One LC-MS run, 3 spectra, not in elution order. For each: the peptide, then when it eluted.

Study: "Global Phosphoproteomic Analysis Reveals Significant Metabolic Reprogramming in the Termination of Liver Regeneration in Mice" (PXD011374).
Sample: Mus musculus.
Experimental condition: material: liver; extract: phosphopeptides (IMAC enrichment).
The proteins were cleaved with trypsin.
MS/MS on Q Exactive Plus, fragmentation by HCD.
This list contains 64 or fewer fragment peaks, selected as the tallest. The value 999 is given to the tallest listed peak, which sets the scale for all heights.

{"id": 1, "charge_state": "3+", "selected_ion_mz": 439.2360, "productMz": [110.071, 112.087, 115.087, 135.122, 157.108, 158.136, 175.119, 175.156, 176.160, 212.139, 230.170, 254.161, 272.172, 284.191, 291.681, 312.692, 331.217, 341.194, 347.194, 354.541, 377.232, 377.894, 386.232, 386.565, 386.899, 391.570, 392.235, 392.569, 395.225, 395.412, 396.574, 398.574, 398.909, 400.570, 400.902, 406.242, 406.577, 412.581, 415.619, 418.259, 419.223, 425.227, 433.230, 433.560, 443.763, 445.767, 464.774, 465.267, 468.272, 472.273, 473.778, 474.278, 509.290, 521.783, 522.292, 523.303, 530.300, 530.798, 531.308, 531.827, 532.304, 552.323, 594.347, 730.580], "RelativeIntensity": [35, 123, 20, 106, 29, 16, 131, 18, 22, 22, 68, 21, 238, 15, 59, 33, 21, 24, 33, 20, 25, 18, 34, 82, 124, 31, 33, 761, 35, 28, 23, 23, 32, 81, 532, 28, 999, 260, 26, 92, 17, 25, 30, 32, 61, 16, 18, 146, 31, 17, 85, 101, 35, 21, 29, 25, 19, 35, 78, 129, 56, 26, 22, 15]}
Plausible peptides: {"(tmt)-THRPRS(ph)PR": 0.99}
Peak identities: [(175.119, "y1 +R"), (272.172, "y2 +P"), (331.217, "b1 +(tmt)-T"), (468.272, "b2 +H"), (312.692, "b3++ +R"), (157.108, "y1-H2O"), (254.161, "y2-H2O"), (341.194, "y3-H3PO4"), (594.347, "y5-H3PO4"), (473.778, "b6-H3PO4++"), (406.577, "prec-H3PO4+++"), (433.230, "prec-H2O+++"), (433.560, "prec-NH3+++"), (110.071, "imm H"), (112.087, "imm R-NH3"), (230.170, "whole tag"), (474.278, "b6-H3PO4++ isotope")]
Eluted at 11.1 min

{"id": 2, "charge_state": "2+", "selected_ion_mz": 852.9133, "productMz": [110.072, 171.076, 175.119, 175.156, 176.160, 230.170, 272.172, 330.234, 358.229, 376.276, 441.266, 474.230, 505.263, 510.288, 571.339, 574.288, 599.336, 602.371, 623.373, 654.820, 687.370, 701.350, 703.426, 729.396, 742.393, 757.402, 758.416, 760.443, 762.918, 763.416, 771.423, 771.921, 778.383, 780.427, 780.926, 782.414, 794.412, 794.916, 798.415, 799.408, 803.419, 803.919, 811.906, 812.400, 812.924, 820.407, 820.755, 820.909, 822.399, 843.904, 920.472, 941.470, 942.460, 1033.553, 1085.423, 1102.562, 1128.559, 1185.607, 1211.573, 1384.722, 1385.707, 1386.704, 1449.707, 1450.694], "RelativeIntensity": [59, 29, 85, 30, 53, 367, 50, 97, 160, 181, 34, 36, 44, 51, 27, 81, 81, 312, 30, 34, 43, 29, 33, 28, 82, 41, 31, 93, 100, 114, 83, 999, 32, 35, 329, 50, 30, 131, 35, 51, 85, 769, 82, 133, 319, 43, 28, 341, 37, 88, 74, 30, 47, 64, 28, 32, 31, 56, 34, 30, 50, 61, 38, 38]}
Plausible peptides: {"(tmt)-QM(ox)S(ph)LC(cam)GTPEK(tmt)": 0.99}
Peak identities: [(376.276, "y1 +K(tmt)"), (602.371, "y3 +PE"), (703.426, "y4 +T"), (760.443, "y5 +G"), (920.472, "y6 +C(cam)"), (1033.553, "y7 +L"), (358.229, "b1 +(tmt)-Q"), (505.263, "b2 +M(ox)"), (441.266, "b2-CH4SO"), (574.288, "b3-H3PO4"), (687.370, "b4-H3PO4"), (330.234, "a1"), (803.919, "prec-H3PO4++"), (820.909, "prec-CH4SO++"), (843.904, "prec-H2O++"), (230.170, "whole tag")]
Eluted at 36.3 min

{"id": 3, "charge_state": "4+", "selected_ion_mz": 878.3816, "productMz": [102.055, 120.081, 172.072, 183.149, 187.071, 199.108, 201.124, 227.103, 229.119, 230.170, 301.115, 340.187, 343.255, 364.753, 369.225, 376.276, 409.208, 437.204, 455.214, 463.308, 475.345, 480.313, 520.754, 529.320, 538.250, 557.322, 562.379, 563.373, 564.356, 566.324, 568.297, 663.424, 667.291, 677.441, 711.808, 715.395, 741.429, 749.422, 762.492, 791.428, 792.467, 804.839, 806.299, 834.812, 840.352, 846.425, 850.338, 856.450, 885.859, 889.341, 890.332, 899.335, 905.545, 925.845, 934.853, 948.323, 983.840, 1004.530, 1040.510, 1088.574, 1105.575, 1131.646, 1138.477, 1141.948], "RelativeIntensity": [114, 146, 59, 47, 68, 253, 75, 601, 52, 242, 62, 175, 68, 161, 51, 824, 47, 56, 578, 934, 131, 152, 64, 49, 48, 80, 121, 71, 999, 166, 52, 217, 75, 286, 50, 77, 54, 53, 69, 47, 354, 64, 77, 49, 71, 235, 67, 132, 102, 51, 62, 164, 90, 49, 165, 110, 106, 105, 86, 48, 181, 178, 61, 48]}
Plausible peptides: {"(tmt)-LHGGFDS(ph)DC(cam)S(ph)EDGEALNGEPELDLTSK(tmt)": 0.99}
Peak identities: [(376.276, "y1 +K(tmt)"), (463.308, "y2 +S"), (564.356, "y3 +T"), (677.441, "y4 +L"), (792.467, "y5 +D"), (905.545, "y6 +L"), (1131.646, "y8 +PE"), (566.324, "y8++"), (343.255, "b1 +(tmt)-L"), (480.313, "b2 +H"), (741.429, "b5 +GGF"), (856.450, "b6 +D"), (1138.477, "b8 +S(ph)D"), (948.323, "b14++"), (983.840, "b15++ +A"), (557.322, "y8-H2O++"), (520.754, "b8-H3PO4++"), (806.299, "b12-H3PO4++"), (834.812, "b13-H3PO4++"), (899.335, "b14-H3PO4++"), (934.853, "b15-H3PO4++"), (172.072, "int(NG)"), (187.071, "int(GE)"), (199.108, "int(EP-CO)"), (201.124, "int(LD-CO)"), (227.103, "int(EP)"), (229.119, "int(LD)"), (301.115, "int(NGE)"), (340.187, "int(PEL)"), (455.214, "int(PELD)"), (568.297, "int(PELDL)"), (102.055, "imm E"), (120.081, "imm F"), (230.170, "whole tag")]
Eluted at 52.7 min